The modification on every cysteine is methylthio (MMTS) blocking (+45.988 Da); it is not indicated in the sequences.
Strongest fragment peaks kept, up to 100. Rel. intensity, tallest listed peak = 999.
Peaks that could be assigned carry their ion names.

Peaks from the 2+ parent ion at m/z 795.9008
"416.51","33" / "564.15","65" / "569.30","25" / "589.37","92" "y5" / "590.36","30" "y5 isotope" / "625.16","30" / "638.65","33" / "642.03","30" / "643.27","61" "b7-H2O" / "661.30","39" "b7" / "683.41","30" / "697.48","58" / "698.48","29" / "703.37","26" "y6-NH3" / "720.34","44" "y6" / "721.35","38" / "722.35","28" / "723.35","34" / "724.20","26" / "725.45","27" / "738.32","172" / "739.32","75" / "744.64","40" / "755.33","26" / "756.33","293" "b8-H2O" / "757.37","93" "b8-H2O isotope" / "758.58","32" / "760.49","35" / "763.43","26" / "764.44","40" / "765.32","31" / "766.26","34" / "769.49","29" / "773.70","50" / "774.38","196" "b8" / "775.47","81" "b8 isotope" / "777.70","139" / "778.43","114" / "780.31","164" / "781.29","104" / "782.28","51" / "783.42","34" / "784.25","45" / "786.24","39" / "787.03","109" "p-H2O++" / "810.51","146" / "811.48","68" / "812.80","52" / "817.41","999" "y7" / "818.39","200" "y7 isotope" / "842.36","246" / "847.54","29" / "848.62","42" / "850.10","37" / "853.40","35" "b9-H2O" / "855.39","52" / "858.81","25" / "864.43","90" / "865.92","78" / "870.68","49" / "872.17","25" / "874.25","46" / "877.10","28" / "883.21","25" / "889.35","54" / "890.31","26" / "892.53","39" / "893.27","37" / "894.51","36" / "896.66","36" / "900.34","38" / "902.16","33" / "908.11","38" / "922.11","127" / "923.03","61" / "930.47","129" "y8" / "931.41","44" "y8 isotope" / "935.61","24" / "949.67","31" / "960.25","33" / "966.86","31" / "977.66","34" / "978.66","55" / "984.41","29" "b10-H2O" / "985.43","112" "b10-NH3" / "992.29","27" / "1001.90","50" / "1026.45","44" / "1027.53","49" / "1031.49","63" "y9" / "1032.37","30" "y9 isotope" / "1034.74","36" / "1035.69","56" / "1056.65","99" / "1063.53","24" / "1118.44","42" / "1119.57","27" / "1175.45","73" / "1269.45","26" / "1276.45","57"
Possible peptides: {"NEATGSTIPMPAVFR": "99%"}
Calculated monoisotopic mass: 1589.7872 Da
Mass error: -0.1 ppm
Intensity explained: 40%
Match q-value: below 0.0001
Protein's organism: Bemisia tabaci
Observed mass: 1589.787 Da

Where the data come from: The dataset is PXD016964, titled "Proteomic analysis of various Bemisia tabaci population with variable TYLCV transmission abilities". Species of origin: Bemisia tabaci. Conditions of this sample: material: whole adult insects; medium: cotton seedlings. The digesting enzyme was trypsin. Mass spectrometer: LTQ Orbitrap Velos. Fragment tolerance: 0.5 m/z.